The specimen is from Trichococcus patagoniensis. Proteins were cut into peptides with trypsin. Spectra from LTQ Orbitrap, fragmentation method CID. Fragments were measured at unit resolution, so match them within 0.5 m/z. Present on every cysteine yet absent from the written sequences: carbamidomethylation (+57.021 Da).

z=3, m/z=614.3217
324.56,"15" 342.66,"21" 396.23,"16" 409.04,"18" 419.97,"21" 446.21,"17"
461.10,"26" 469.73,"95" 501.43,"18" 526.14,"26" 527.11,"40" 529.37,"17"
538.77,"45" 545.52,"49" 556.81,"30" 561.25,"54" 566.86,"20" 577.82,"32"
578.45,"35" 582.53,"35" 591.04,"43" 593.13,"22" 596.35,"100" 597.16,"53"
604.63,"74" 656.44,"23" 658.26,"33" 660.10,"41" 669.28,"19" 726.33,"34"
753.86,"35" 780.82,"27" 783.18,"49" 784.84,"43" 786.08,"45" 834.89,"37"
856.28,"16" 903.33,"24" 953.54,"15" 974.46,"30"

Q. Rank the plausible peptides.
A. M(ox)QAAHAQLANEVGIPFK
P(correct): 0.99

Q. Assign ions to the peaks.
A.
mz,ion
469.73,b9^2+
561.25,y5
783.18,y15^2+
591.04,b11^2+
660.10,y6
726.33,b14^2+
974.46,y9
461.10,b9-17^2+ or b9-18^2+
903.33,y8
669.28,b13^2+

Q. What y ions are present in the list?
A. y5, y6, y8, y9 and y15.

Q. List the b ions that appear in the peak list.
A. b9, b11, b13 and b14.

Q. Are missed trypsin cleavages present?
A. No.

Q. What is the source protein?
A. Ribonuclease J (rnj, A0A2T5IRE2), residues 392 to 408.